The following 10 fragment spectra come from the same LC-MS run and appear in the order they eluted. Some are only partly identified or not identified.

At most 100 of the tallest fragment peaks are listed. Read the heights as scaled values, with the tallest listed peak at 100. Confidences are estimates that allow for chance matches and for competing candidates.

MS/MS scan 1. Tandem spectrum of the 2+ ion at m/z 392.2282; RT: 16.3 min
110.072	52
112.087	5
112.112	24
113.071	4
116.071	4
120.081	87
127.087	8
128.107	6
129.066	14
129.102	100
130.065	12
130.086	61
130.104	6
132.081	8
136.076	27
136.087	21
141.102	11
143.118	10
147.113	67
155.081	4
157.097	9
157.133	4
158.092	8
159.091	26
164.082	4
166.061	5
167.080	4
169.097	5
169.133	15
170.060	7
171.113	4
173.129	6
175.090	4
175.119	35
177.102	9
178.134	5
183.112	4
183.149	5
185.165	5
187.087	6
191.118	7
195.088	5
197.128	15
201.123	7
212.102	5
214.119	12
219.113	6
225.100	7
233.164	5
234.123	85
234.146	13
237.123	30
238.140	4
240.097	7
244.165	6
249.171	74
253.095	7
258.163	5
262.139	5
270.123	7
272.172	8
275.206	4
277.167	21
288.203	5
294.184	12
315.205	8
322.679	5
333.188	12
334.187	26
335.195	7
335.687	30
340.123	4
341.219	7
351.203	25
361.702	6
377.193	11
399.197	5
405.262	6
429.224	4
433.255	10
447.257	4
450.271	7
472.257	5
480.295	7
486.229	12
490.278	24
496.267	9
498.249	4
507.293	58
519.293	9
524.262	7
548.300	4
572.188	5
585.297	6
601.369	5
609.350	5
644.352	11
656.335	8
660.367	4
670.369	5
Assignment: (+26)-IHGVGFK
Probability correct: 85%
Other candidates: anything else (15%)
Bonds covered: 6 of 6
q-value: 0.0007
Neutral mass: 782.442 Da
Fragment matches: 147.113 = y1, 294.184 = y2, 351.203 = y3, 450.271 = y4, 507.293 = y5, 644.352 = y6, 322.679 = y6^2, 277.167 = b2, 334.187 = b3, 433.255 = b4, 490.278 = b5, 129.102 = y1-H2O, 130.086 = y1-NH3, 112.112 = a1, 249.171 = a2, 405.262 = a4, 214.119 = internal-GVG, 110.072 = imm. H, 120.081 = imm. F, 130.104 = y1-H2O M+1

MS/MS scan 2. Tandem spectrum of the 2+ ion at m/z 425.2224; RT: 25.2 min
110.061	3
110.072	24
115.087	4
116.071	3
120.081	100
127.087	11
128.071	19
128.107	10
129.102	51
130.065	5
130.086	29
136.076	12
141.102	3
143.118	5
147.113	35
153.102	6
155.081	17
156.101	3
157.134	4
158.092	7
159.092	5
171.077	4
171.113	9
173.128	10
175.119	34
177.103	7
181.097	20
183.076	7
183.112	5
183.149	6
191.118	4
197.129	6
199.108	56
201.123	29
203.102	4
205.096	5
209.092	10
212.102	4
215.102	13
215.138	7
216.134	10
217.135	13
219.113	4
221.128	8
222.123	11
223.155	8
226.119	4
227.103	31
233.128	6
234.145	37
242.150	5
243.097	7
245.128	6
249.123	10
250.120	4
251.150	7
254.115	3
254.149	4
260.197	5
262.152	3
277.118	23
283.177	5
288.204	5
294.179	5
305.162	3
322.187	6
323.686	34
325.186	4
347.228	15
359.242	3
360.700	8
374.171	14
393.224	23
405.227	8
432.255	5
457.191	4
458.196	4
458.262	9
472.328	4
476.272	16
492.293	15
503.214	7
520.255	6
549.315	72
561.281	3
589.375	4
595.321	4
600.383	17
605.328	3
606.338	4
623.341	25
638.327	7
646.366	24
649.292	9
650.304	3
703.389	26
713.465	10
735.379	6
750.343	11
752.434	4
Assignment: (+26)-EAFEISK
Probability correct: 90%
Other candidates: none
Bonds covered: 5 of 6
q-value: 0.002
Neutral mass: 848.430 Da
Fragment matches: 147.113 = y1, 234.145 = y2, 347.228 = y3, 476.272 = y4, 623.341 = y5, 227.103 = b2, 374.171 = b3, 503.214 = b4, 129.102 = y1-H2O, 130.086 = y1-NH3, 216.134 = y2-H2O, 458.262 = y4-H2O, 605.328 = y5-H2O, 209.092 = b2-H2O, 128.071 = a1, 199.108 = a2, 120.081 = imm. F

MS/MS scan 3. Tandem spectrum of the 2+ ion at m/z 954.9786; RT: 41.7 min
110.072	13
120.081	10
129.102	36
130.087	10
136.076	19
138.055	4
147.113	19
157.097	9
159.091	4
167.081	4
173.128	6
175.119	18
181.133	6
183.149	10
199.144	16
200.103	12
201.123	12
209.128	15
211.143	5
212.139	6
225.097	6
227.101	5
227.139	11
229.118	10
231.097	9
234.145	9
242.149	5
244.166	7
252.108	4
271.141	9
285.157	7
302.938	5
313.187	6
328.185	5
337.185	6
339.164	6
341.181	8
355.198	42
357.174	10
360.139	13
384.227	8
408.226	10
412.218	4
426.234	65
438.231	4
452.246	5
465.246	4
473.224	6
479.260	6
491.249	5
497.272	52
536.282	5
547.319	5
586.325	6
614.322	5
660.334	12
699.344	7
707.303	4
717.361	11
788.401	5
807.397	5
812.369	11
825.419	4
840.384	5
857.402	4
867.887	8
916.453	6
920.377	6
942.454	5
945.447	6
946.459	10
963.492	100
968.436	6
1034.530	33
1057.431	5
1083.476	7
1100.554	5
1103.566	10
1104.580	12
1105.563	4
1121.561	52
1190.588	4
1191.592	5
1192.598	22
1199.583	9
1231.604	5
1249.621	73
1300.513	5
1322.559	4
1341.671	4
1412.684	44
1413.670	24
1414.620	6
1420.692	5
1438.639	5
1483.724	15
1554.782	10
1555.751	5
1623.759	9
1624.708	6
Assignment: (ac)-ALQAAYGASAPSMTSATLR
Probability correct: 80%
Other candidates: anything else (20%)
Neutral mass: 1907.943 Da
Fragment matches: 175.119 = y1, 547.319 = y5, 963.492 = y9, 1034.530 = y10, 1121.561 = y11, 1192.598 = y12, 1249.621 = y13, 1412.684 = y14, 1483.724 = y15, 227.139 = b2, 355.198 = b3, 426.234 = b4, 497.272 = b5, 660.334 = b6, 717.361 = b7, 788.401 = b8, 946.459 = b10, 1231.604 = y13-H2O, 209.128 = b2-H2O, 337.185 = b3-H2O, 408.226 = b4-H2O, 479.260 = b5-H2O, 699.344 = b7-H2O, 199.144 = a2, 200.103 = internal-QA, 242.149 = internal-LQ, 271.141 = internal-QAA, 313.187 = internal-LQA, 384.227 = internal-LQAA, 136.076 = imm. Y

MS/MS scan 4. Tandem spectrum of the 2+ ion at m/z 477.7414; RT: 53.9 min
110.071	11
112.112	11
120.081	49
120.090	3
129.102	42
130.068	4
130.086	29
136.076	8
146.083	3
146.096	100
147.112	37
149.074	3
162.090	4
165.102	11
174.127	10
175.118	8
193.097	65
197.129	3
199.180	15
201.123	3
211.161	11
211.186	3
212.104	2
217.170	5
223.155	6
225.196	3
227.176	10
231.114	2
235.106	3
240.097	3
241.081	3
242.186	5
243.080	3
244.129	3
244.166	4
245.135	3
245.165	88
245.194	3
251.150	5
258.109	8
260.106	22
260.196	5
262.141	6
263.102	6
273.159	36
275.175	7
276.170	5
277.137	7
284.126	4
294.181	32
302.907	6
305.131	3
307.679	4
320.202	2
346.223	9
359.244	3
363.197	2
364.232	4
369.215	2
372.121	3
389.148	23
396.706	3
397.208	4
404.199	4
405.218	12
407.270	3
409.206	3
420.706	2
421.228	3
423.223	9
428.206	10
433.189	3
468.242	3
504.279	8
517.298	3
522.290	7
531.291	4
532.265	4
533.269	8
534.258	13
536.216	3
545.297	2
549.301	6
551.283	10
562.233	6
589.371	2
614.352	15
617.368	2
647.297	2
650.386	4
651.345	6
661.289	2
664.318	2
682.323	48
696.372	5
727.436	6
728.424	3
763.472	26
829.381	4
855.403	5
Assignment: unknown
Neutral mass: 953.468 Da

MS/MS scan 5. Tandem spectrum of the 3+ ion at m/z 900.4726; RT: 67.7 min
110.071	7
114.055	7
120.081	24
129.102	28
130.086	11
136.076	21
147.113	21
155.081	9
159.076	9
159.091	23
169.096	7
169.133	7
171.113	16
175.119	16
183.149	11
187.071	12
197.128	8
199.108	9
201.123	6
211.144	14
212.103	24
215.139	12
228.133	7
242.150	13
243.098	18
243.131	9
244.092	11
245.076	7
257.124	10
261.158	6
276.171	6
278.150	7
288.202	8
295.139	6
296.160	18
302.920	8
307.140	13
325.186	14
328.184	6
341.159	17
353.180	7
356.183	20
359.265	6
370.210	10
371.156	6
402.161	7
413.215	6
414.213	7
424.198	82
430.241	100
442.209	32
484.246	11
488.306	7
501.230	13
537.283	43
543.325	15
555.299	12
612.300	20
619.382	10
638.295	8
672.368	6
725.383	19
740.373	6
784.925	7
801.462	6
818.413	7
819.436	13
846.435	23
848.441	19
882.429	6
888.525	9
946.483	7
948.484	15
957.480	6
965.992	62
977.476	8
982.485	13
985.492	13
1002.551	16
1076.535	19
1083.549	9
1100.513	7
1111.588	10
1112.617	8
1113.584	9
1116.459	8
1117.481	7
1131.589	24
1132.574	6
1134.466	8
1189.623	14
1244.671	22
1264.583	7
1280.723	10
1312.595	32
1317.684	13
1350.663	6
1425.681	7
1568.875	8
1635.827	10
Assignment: (+26)-AGWTIITPPTPIIPDDHPLWMSSK
Probability correct: 90%
Other candidates: none
Bonds covered: 13 of 23
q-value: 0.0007
Neutral mass: 2698.396 Da
Fragment matches: 147.113 = y1, 638.295 = y5, 848.441 = y7, 985.492 = y8, 1100.513 = y9, 1312.595 = y11, 1425.681 = y12, 1635.827 = y14, 818.413 = y14^2, 965.992 = y17^2, 155.081 = b2, 341.159 = b3, 442.209 = b4, 555.299 = b5, 129.102 = y1-H2O, 130.086 = y1-NH3, 484.246 = y8-H2O^2, 957.480 = y17-NH3^2, 424.198 = b4-H2O, 537.283 = b5-H2O, 414.213 = a4, 278.150 = internal-TPP-H2O, 296.160 = internal-TPP, 619.382 = internal-PPTPII, 110.071 = imm. H, 159.091 = imm. W

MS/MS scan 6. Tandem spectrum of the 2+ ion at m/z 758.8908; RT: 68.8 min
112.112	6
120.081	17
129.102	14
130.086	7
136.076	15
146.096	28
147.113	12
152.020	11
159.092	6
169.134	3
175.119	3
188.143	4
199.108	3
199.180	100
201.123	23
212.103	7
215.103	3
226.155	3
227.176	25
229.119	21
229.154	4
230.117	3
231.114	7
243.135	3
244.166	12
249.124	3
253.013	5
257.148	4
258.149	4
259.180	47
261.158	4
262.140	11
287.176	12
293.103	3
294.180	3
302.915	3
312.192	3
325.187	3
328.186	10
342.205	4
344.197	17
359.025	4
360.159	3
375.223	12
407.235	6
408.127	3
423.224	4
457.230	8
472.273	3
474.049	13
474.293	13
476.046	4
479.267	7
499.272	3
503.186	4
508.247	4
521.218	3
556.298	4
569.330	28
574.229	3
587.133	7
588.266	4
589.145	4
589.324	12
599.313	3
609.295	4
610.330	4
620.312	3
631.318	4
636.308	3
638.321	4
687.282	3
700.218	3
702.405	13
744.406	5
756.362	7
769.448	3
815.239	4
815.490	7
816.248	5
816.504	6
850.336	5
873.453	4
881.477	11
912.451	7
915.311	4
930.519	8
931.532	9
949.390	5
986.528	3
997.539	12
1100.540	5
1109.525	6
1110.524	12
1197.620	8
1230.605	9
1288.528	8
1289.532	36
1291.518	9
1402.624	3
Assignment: (+26)-LFGYEPTIYYPK
Probability correct: 75%
Other candidates: anything else (25%)
Neutral mass: 1515.767 Da
Fragment matches: 147.113 = y1, 244.166 = y2, 881.477 = y7, 1230.605 = y10, 287.176 = b2, 344.197 = b3, 636.308 = b5, 129.102 = y1-H2O, 130.086 = y1-NH3, 226.155 = y2-H2O, 112.112 = a1, 259.180 = a2, 294.180 = internal-PTI-H2O, 312.192 = internal-PTI, 638.321 = internal-PTIYY, 120.081 = imm. F, 136.076 = imm. Y

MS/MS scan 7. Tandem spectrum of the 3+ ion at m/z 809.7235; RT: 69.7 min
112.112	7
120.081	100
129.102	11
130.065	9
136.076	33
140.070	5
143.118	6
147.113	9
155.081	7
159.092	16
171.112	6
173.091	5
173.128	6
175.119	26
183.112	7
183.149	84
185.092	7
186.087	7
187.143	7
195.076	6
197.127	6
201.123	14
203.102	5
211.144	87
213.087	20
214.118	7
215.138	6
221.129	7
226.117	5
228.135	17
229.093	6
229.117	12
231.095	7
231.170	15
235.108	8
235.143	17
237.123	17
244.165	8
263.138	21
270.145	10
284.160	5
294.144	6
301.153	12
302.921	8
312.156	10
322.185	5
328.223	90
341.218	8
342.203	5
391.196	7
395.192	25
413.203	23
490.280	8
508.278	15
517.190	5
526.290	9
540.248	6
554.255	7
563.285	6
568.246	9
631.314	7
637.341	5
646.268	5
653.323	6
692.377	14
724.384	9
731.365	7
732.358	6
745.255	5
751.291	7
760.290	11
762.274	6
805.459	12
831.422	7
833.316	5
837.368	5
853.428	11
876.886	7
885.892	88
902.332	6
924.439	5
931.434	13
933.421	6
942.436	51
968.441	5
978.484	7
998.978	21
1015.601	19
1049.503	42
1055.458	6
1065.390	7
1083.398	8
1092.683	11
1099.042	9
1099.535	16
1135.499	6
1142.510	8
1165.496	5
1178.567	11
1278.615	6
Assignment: no confident match
Neutral mass: 2426.149 Da

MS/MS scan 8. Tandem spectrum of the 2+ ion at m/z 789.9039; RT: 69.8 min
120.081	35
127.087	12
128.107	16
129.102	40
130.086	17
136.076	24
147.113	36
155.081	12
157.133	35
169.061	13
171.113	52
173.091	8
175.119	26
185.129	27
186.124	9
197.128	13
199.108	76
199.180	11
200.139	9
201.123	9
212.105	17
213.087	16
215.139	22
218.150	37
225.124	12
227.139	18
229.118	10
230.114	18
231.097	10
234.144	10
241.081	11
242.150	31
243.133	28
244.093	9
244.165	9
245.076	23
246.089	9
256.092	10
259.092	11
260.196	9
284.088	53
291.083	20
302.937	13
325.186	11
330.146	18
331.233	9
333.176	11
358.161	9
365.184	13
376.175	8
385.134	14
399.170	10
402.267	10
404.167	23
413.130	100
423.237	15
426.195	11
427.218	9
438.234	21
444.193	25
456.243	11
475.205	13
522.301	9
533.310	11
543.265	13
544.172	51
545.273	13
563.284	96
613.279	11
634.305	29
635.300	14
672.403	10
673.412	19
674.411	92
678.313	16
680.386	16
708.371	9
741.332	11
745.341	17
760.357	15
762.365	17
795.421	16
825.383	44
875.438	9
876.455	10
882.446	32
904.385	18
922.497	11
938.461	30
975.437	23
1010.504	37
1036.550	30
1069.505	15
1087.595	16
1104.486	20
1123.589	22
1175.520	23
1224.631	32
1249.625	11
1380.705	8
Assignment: (+26)-TAMNVNEIFMAIAK
Probability correct: 90%
Other candidates: none
Bonds covered: 11 of 13
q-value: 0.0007
Neutral mass: 1577.793 Da
Fragment matches: 147.113 = y1, 218.150 = y2, 331.233 = y3, 402.267 = y4, 533.310 = y5, 680.386 = y6, 922.497 = y8, 1036.550 = y9, 1380.705 = y12, 199.108 = b2, 330.146 = b3, 444.193 = b4, 543.265 = b5, 129.102 = y1-H2O, 130.086 = y1-NH3, 200.139 = y2-H2O, 201.123 = y2-NH3, 171.113 = a2, 120.081 = imm. F

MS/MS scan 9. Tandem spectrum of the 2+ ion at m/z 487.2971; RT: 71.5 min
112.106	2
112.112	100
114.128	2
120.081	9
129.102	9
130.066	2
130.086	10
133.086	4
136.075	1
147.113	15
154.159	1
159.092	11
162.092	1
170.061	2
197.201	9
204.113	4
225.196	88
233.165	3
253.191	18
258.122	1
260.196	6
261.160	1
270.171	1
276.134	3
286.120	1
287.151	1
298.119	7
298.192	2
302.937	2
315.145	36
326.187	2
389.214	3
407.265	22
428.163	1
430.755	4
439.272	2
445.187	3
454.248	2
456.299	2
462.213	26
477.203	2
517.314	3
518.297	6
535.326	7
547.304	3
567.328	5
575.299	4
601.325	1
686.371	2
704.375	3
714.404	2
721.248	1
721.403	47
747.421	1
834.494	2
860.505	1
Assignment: (+26)-IIWQFIK
Probability correct: 75%
Other candidates: anything else (25%)
Neutral mass: 972.580 Da
Fragment matches: 147.113 = y1, 260.196 = y2, 407.265 = y3, 535.326 = y4, 721.403 = y5, 834.494 = y6, 253.191 = b2, 439.272 = b3, 567.328 = b4, 714.404 = b5, 129.102 = y1-H2O, 130.086 = y1-NH3, 517.314 = y4-H2O, 518.297 = y4-NH3, 704.375 = y5-NH3, 112.112 = a1, 225.196 = a2, 233.165 = internal-FI-CO, 261.160 = internal-FI, 276.134 = internal-QF, 287.151 = internal-WQ-CO, 315.145 = internal-WQ, 462.213 = internal-WQF, 575.299 = internal-IWQF, 120.081 = imm. F, 159.092 = imm. W

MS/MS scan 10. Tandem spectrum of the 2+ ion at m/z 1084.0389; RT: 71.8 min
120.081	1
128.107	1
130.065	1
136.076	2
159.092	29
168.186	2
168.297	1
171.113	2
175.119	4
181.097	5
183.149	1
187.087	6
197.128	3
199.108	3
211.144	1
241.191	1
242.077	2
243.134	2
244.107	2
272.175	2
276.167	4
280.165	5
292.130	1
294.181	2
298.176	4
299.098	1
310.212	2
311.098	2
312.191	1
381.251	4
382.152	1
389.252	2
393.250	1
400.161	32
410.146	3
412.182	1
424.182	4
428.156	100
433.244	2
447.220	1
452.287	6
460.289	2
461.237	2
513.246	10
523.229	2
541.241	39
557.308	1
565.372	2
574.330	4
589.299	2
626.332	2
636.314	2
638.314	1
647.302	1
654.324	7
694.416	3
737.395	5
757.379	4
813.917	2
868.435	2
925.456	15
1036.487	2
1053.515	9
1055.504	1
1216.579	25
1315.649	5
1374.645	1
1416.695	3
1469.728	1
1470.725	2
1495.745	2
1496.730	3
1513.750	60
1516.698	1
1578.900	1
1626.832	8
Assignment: SN(-nh3)GWILPTVYQGMYNAITR
Probability correct: 70%
Other candidates: anything else (30%)
Neutral mass: 2166.063 Da
Fragment matches: 175.119 = y1, 276.167 = y2, 389.252 = y3, 460.289 = y4, 574.330 = y5, 737.395 = y6, 868.435 = y7, 925.456 = y8, 1053.515 = y9, 1216.579 = y10, 1315.649 = y11, 1416.695 = y12, 1513.750 = y13, 757.379 = y13^2, 1626.832 = y14, 813.917 = y14^2, 242.077 = b3, 428.156 = b4, 541.241 = b5, 654.324 = b6, 557.308 = y5-NH3, 1036.487 = y9-NH3, 1495.745 = y13-H2O, 1496.730 = y13-NH3, 410.146 = b4-H2O, 523.229 = b5-H2O, 636.314 = b6-H2O, 400.161 = a4, 513.246 = a5, 626.332 = a6, 171.113 = internal-PT-CO, 181.097 = internal-PT-H2O, 183.149 = internal-LP-CO, 199.108 = internal-PT, 211.144 = internal-LP, 244.107 = internal-GW, 280.165 = internal-PTV-H2O, 292.130 = internal-YQ, 294.181 = internal-LPT-H2O, 298.176 = internal-PTV, 312.191 = internal-LPT, 461.237 = internal-PTVY, 589.299 = internal-PTVYQ, 136.076 = imm. Y, 159.092 = imm. W

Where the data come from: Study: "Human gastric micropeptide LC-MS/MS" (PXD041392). Species sampled: Homo sapiens. Tissue or cells lysed in urea/thiourea/CHAPS buffer, sequential ultrafiltration (30, 10, 3 kDa); 3–10 kDa and <3 kDa fractions trypsin digested; nano C18 LC, data-dependent MS/MS on Orbitrap, Mascot search against ORF library. Sample conditions: extract: 3-10 kDa ultrafiltration fraction. Proteolysis was carried out with trypsin. Mass spectrometer: Orbitrap Fusion Lumos. Fragmentation method: HCD.